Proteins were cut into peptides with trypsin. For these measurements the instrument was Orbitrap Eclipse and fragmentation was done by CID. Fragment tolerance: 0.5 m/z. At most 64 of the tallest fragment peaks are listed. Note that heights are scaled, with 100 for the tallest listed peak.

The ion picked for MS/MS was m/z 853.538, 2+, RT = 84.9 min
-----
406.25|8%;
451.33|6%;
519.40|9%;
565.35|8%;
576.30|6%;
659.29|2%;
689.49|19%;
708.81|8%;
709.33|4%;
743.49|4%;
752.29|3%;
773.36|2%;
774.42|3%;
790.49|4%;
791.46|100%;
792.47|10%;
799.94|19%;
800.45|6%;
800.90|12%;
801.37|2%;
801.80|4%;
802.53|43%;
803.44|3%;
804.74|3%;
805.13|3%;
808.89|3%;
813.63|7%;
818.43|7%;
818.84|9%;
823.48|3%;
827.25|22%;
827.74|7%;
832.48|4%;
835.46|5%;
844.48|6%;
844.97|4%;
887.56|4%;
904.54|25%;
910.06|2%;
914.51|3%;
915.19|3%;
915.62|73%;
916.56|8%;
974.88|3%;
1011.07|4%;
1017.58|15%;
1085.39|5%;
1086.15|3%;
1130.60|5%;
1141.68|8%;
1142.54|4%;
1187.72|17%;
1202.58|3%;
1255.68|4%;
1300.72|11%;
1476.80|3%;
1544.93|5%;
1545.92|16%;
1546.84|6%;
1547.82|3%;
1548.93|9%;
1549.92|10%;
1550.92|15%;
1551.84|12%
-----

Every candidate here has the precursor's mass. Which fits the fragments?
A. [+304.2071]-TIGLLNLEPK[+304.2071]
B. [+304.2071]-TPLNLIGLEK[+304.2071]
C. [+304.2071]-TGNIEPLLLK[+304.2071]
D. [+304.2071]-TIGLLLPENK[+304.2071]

Candidate D.

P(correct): 99%
Peak identities: 406.25 b(1), 451.33 y(1), 519.40 b(2), 565.35 y(2), 576.30 b(3), 689.49 b(4), 773.36 y(4)-H2O, 774.42 y(4)-NH3, 791.46 y(4), 792.47 y(4) iso1, 802.53 b(5), 803.44 b(5) iso1, 844.48 precursor-H2O^2+, 904.54 y(5), 915.62 b(6), 916.56 b(6) iso1, 1017.58 y(6), 1141.68 b(8), 1142.54 b(8) iso1, 1187.72 y(8), 1255.68 b(9), 1300.72 y(9)